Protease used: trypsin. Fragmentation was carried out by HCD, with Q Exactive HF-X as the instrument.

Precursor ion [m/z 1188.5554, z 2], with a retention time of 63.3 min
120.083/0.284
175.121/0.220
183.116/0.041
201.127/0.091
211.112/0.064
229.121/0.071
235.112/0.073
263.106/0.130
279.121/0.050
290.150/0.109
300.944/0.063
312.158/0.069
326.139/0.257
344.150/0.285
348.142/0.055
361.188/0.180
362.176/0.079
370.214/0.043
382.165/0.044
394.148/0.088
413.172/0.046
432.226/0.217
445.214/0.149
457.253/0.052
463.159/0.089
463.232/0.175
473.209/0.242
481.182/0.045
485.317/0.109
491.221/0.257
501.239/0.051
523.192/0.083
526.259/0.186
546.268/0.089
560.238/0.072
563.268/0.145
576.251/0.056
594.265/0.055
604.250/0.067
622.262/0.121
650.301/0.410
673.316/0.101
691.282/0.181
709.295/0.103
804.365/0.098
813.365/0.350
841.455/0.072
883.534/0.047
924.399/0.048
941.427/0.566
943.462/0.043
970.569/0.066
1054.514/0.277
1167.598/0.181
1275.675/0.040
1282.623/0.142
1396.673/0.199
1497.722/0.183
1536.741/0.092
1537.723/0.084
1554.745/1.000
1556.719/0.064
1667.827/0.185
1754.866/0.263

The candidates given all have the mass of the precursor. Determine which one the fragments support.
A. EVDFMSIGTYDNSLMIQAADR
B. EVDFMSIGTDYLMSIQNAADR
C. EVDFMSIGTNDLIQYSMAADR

C
Matched b and y ions per candidate: 14 for A, 15 for B and 21 for C.

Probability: 90%
Ions assigned:
120.08 F immonium
175.12 y1
201.13 a2
211.11 b2-H2O
229.12 b2
235.11 internal DF-CO
263.11 internal DF
279.12 internal FM
290.15 y2
326.14 b3-H2O
344.15 b3
361.19 y3
362.18 internal VDF
394.15 internal DFM
432.23 y4
473.21 b4-H2O
481.18 internal DFMS
491.22 b4
563.27 y5
594.27 a5
604.25 b5-H2O
622.26 b5
650.30 y6
691.28 b6-H2O
709.30 b6
804.37 b7-H2O
813.37 y7
924.40 y8-NH3
941.43 y8
943.46 y17^2
1054.51 y9
1167.60 y10
1282.62 y11
1396.67 y12
1497.72 y13
1536.74 y14-H2O
1537.72 y14-NH3
1554.75 y14
1667.83 y15
1754.87 y16